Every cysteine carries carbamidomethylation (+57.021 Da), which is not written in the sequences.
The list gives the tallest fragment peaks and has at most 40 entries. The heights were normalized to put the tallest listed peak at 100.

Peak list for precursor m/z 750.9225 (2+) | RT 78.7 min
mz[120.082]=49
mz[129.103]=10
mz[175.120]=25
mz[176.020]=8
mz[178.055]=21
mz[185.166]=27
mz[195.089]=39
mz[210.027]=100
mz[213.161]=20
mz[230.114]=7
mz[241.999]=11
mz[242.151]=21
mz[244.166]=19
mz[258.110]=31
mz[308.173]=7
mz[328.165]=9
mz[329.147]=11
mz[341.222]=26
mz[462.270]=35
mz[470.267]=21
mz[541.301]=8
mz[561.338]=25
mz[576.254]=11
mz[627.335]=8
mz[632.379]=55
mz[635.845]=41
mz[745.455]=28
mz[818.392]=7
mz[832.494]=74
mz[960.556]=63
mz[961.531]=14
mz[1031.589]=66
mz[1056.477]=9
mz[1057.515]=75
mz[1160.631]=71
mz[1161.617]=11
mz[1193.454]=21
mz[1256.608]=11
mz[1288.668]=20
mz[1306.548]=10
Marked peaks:
- 175.12: y1 +R
- 462.27: y4 +STV
- 561.34: y5 +V
- 632.38: y6 +A
- 745.46: y7 +L
- 832.49: y8 +S
- 960.56: y9 +Q
- 1031.59: y10 +A
- 1160.63: y11 +E
- 213.16: b2 +VL
- 341.22: b3 +Q
- 470.27: b4 +E
- 541.30: b5 +A
- 635.85: y12-H2O++
- 185.17: a2
- 230.11: int QE-CO
- 242.15: int LQ
- 258.11: int QE
- 329.15: int QEA
Peptide call: VLQEAQSLAVSTVR
Match probability: 0.99
Modifications: none | Elemental formula: C64H113N19O22 | Mass error: -0.2 ppm | Matched intensity: 58% | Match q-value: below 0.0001 | Precursor neutral mass: 1499.830 Da

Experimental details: Enzymatic digestion was performed using trypsin. These spectra were measured on Q Exactive.